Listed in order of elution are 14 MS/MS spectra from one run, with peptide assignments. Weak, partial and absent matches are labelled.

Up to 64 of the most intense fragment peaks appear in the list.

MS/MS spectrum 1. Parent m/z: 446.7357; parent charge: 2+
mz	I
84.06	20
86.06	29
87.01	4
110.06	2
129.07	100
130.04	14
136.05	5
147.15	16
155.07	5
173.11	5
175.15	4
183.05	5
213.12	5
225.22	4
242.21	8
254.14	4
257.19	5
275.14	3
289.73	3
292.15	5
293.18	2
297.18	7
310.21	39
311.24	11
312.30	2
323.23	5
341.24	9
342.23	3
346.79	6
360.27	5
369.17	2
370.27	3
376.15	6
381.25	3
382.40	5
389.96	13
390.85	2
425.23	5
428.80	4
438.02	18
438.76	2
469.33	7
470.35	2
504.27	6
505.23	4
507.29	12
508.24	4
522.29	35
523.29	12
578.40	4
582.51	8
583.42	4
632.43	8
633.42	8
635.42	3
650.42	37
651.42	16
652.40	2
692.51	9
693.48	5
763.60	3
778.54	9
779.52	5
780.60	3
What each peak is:
| m/z | ion |
|---|---|
| 173.11 | a2 |
| 175.15 | y1 |
| 183.05 | b2-H2O |
| 297.18 | b4-H2O |
| 360.27 | y3 |
| 438.02 | p-H2O^2+ |
| 507.29 | y4 |
| 508.24 | y4 isotope |
| 578.40 | y5 |
| 635.42 | y6 |
| 692.51 | y7 |
| 693.48 | y7 isotope |
Sequence: EAGGAFGKR [probable, 90%]
Mods: none | Error: +0.7 ppm | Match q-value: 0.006

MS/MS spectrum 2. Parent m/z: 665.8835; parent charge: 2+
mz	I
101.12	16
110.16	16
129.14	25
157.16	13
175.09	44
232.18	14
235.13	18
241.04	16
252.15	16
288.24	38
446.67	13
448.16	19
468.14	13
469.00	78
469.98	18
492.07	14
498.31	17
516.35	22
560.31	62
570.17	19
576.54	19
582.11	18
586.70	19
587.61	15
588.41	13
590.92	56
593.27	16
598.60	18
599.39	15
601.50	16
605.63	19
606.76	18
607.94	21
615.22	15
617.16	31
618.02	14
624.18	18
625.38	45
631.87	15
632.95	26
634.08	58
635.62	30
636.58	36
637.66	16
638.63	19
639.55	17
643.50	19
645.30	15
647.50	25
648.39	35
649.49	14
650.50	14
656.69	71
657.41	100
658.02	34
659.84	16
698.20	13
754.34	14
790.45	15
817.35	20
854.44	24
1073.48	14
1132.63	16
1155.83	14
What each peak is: no assignments
Sequence: none found

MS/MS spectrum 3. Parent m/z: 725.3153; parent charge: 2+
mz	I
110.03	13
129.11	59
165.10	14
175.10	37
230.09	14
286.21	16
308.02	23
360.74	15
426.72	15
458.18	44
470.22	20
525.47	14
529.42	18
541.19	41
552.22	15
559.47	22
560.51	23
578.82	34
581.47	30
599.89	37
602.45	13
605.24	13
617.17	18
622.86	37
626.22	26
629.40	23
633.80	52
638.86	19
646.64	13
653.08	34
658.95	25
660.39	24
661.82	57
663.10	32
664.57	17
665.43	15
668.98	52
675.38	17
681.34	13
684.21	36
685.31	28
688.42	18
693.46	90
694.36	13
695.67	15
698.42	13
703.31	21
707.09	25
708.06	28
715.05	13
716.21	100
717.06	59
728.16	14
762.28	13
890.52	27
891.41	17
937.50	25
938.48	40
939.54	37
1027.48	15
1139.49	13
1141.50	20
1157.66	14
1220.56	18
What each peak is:
| m/z | ion |
|---|---|
| 129.11 | y1-H2O |
| 230.09 | b2 |
| 541.19 | b5-H2O |
| 559.47 | b5 |
| 675.38 | y5 |
| 688.42 | b6 |
| 716.21 | p-H2O^2+ |
| 762.28 | y6 |
| 938.48 | b8 |
| 1220.56 | y10 |
Sequence: TKEAEESYM(ox)M(ox)AK [possible, 50%]

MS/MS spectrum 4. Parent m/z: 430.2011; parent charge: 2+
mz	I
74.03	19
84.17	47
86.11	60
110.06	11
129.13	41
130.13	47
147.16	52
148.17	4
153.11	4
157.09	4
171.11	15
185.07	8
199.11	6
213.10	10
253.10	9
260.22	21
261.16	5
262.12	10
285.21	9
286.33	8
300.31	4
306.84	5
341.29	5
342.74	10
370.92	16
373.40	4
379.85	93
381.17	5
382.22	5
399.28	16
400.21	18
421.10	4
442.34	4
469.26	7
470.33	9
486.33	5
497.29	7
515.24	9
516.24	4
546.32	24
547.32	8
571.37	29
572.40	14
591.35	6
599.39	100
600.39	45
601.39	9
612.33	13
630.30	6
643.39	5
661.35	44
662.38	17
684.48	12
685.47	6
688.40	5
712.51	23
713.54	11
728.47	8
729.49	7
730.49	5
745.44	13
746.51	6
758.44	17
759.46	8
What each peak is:
| m/z | ion |
|---|---|
| 74.03 | a1 |
| 110.06 | imm H |
| 129.13 | y1-H2O |
| 130.13 | y1-NH3 |
| 147.16 | y1 |
| 171.11 | a2 |
| 199.11 | b2 |
| 262.12 | y2 |
| 379.85 | y6^2+ |
| 381.17 | y3-H2O |
| 399.28 | y3 |
| 546.32 | y4 |
| 547.32 | y4 isotope |
| 643.39 | y5-H2O |
| 661.35 | y5 |
| 662.38 | y5 isotope |
| 758.44 | y6 |
| 759.46 | y6 isotope |
Sequence: TPDFHDK [probable, 95%]
Mods: none | Error: +0.5 ppm | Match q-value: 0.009

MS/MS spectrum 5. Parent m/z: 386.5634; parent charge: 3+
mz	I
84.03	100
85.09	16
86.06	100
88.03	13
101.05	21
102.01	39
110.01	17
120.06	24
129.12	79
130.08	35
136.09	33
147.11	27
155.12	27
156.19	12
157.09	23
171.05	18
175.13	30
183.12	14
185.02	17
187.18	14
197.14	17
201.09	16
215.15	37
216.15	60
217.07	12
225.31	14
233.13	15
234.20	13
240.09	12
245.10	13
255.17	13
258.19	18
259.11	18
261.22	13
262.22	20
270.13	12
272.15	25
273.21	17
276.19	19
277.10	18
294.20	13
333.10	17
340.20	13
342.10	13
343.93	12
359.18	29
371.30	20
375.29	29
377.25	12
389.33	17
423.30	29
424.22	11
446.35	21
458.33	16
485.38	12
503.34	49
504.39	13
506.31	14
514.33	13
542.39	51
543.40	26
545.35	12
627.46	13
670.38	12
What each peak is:
| m/z | ion |
|---|---|
| 86.06 | imm L/I |
| 129.12 | a1 |
| 136.09 | b2^2+ |
| 175.13 | y1 |
| 262.22 | y2 |
| 375.29 | y3 |
| 446.35 | y4 |
| 485.38 | b4 |
| 503.34 | y5 |
| 504.39 | y5 isotope |
| 542.39 | b5 |
Sequence: RIQSGLGALSR [probable, 95%]
Mods: none | Error: +0.6 ppm | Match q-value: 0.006

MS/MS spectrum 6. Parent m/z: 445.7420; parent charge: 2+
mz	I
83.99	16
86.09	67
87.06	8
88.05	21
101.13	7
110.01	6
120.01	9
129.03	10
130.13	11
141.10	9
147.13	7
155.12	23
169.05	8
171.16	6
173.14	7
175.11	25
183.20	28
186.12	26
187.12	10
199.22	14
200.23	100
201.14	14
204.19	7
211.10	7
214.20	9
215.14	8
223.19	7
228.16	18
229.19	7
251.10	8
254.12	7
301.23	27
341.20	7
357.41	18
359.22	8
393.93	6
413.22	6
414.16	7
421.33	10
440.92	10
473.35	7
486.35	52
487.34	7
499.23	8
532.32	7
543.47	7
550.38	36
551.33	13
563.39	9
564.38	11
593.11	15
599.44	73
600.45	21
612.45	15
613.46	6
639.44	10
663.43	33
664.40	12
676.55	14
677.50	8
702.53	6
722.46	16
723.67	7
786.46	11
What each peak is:
| m/z | ion |
|---|---|
| 86.09 | imm L/I |
| 175.11 | y1 |
| 200.23 | a2 |
| 211.10 | b2-NH3 |
| 228.16 | b2 |
| 341.20 | b3 |
| 421.33 | y3 |
| 532.32 | y4-H2O |
| 550.38 | y4 |
| 663.43 | y5 |
| 664.40 | y5 isotope |
Sequence: NLIEVM(ox)R [possible, 50%]

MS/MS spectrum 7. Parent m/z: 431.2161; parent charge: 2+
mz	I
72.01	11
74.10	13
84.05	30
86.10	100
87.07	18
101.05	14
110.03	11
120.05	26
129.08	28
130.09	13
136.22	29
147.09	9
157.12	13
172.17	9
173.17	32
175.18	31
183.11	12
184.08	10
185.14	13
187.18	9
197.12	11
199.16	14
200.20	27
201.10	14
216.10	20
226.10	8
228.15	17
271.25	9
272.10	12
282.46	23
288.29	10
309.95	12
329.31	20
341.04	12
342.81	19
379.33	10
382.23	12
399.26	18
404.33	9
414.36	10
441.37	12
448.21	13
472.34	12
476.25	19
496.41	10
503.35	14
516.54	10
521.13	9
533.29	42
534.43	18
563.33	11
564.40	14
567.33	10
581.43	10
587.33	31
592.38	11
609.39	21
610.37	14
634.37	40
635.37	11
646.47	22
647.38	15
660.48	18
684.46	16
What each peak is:
| m/z | ion |
|---|---|
| 86.10 | imm L/I |
| 157.12 | y1-H2O |
| 175.18 | y1 |
| 200.20 | a2 |
| 228.15 | b2 |
| 271.25 | a3 or y2-NH3 |
| 288.29 | y2 |
| 414.36 | b4 |
| 448.21 | y3 |
| 563.33 | y4 |
| 634.37 | y5 |
| 635.37 | y5 isotope |
Sequence: NLADC(cam)LR [likely, 75%]

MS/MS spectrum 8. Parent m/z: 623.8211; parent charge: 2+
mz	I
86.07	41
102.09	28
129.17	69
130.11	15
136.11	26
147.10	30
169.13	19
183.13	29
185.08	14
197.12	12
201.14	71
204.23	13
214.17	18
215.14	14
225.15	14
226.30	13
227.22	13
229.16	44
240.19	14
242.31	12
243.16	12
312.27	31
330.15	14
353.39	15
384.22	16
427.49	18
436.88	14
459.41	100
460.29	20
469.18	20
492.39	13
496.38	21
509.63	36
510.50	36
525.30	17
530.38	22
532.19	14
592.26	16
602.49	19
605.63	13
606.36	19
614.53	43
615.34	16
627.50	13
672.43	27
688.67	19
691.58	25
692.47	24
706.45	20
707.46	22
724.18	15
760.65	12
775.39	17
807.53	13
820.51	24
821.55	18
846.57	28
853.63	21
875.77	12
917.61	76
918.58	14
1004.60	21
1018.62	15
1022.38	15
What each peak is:
| m/z | ion |
|---|---|
| 86.07 | imm L/I |
| 102.09 | a1 |
| 129.17 | y1-H2O |
| 147.10 | y1 |
| 201.14 | a2 |
| 229.16 | b2 |
| 312.27 | b3-H2O |
| 330.15 | b3 |
| 459.41 | y8^2+ |
| 509.63 | y9^2+ |
| 614.53 | p-H2O^2+ |
| 691.58 | y6 |
| 820.51 | y7 |
| 917.61 | y8 |
| 918.58 | y8 isotope |
| 1018.62 | y9 |
Sequence: EVTPEGLQM(ox)VK [possible, 60%]

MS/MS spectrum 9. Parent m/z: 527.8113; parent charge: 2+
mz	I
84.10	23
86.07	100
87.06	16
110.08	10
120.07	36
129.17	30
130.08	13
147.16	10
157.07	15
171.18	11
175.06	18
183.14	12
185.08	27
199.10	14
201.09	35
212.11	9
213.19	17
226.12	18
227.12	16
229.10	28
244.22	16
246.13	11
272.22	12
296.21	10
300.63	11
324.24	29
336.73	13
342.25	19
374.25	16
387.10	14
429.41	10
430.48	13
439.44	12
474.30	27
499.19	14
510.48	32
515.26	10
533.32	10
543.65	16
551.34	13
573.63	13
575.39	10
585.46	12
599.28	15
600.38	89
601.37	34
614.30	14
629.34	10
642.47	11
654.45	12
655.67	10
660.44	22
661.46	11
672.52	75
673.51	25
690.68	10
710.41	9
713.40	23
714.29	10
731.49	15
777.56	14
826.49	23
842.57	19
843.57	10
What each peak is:
| m/z | ion |
|---|---|
| 86.07 | imm L/I |
| 147.16 | y1 |
| 201.09 | a2 |
| 229.10 | b2 |
| 300.63 | y6^2+ |
| 324.24 | b3-H2O |
| 342.25 | b3 |
| 374.25 | y4 |
| 600.38 | y6 |
| 601.37 | y6 isotope |
| 713.40 | y7 |
| 714.29 | y7 isotope |
| 826.49 | y8 |
Sequence: EVLLPEVGAK [likely, 80%]

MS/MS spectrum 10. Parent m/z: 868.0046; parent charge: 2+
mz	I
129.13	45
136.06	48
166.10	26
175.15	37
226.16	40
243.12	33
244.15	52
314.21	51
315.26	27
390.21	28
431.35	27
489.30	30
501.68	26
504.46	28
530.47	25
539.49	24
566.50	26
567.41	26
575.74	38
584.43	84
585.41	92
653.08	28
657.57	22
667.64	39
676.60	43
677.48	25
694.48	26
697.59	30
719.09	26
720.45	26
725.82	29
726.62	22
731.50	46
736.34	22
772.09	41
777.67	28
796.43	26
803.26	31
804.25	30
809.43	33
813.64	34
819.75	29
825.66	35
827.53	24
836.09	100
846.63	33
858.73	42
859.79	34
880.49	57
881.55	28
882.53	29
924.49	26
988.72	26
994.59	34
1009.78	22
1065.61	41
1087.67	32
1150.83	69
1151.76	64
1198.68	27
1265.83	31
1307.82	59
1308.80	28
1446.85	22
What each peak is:
| m/z | ion |
|---|---|
| 129.13 | y1-H2O |
| 243.12 | y2-H2O |
| 314.21 | a3 or y3-H2O |
| 431.35 | y4 |
| 504.46 | b9^2+ |
| 530.47 | y5 |
| 585.41 | b5 |
| 653.08 | b12^2+ |
| 697.59 | y13^2+ |
| 825.66 | y8 |
| 858.73 | p-H2O^2+ |
| 882.53 | a8 |
| 1150.83 | y11 |
| 1265.83 | y12 |
Sequence: LLDKDPDLPVVVVANK [probable, 90%]
Mods: none | Error: +1.1 ppm | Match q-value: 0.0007

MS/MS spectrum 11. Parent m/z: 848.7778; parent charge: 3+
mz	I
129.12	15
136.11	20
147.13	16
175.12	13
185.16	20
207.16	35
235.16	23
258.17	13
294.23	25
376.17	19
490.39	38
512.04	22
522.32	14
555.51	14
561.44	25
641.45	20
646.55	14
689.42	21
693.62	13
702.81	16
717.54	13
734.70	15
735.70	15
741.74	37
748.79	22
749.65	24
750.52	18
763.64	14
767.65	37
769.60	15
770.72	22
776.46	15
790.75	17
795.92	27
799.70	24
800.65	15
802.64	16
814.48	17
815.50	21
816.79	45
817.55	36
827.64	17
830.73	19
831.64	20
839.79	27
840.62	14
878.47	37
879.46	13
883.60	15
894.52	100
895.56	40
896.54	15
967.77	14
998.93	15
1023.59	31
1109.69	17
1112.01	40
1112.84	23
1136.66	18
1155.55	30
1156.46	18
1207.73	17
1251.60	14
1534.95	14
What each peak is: no assignments
Sequence: no confident match

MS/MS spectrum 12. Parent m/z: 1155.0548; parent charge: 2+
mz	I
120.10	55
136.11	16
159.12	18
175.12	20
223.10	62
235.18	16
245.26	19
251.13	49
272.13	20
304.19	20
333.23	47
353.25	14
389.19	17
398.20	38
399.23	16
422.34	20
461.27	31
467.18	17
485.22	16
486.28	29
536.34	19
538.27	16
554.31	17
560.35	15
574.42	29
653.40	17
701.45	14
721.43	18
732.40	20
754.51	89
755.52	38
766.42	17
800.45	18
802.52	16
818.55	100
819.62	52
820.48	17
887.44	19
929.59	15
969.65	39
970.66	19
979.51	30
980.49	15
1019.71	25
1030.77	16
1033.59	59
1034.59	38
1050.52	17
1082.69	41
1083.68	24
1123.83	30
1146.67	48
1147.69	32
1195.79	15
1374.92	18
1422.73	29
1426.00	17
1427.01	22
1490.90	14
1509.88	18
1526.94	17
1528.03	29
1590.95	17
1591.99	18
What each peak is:
| m/z | ion |
|---|---|
| 120.10 | imm F |
| 136.11 | imm Y |
| 223.10 | a2 |
| 251.13 | b2 |
| 333.23 | y3 |
| 398.20 | b3 |
| 461.27 | y4 |
| 467.18 | b4-H2O |
| 485.22 | b4 |
| 554.31 | b5-H2O |
| 574.42 | y5 |
| 701.45 | b6-H2O |
| 721.43 | y6 |
| 800.45 | y7-H2O |
| 802.52 | b7-H2O |
| 818.55 | y7 |
| 819.62 | y7 isotope |
| 929.59 | y8-NH3 |
| 1033.59 | y9 |
| 1034.59 | y9 isotope |
| 1050.52 | b9 |
| 1146.67 | y10 |
| 1147.69 | y10 isotope |
| 1374.92 | y12 |
| 1590.95 | y14 |
| 1591.99 | y14 isotope |
Sequence: SYFSSFTDDIISQPM(ox)LKGEK [confident, 99%]
Mods: oxidation on M15 | Error: +0.7 ppm | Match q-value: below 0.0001

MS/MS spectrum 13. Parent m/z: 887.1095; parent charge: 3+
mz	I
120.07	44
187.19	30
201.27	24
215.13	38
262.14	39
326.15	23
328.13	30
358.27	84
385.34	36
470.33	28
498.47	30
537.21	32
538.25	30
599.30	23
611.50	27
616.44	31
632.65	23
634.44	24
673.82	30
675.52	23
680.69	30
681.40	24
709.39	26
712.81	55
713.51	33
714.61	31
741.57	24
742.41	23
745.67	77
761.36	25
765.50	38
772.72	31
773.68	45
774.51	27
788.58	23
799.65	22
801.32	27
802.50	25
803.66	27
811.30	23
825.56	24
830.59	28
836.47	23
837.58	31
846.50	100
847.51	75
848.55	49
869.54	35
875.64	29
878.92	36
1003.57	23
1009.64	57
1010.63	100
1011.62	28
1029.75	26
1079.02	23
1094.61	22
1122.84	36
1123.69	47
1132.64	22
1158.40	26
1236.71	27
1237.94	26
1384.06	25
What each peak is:
| m/z | ion |
|---|---|
| 187.19 | a2 or y2-NH3 |
| 215.13 | b2 |
| 328.13 | b3 |
| 358.27 | y4 |
| 385.34 | b4 |
| 470.33 | a5 |
| 498.47 | b5 |
| 611.50 | b6 |
| 634.44 | b12^2+ |
| 709.39 | b14-H2O^2+ or b7-NH3 |
| 745.67 | y14^2+ |
| 765.50 | y7 |
| 773.68 | y15^2+ |
| 836.47 | y8 |
| 1029.75 | b19^2+ |
Sequence: TLLGIIDC(cam)VQGPPAM(ox)LQAYEDPGGK [probable, 90%]
Mods: carbamidomethylation on C8 and oxidation on M15 | Error: +1.3 ppm | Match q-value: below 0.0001

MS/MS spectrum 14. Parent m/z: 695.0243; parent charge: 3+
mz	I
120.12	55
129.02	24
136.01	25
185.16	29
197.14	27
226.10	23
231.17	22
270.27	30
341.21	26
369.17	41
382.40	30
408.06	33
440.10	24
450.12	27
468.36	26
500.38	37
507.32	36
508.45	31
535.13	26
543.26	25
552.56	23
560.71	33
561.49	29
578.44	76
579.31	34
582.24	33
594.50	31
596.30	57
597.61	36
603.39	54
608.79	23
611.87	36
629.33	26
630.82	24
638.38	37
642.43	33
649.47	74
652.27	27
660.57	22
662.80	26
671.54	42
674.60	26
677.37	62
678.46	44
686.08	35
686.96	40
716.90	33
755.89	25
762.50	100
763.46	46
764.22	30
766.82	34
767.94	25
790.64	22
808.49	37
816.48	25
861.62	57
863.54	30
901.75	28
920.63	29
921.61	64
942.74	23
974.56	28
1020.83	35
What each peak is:
| m/z | ion |
|---|---|
| 231.17 | y2-NH3 |
| 500.38 | b5-H2O |
| 507.32 | y4 |
| 552.56 | b12-H2O^2+ |
| 578.44 | y5 |
| 579.31 | y5 isotope |
| 611.87 | b13^2+ or y11^2+ |
| 649.47 | y6 |
| 762.50 | y7 |
| 763.46 | y7 isotope |
| 790.64 | b9 |
| 861.62 | y8 |
| 974.56 | b11 |
Sequence: YGPSLGASGAIM(ox)TVLAAVC(cam)TK [probable, 90%]
Mods: oxidation on M12 and carbamidomethylation on C19 | Error: +1.0 ppm | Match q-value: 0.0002

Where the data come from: The proteins had been digested by trypsin. The experiment used Orbitrap Eclipse as its mass spectrometer. Fragments were measured at unit resolution, so match them within 0.5 m/z.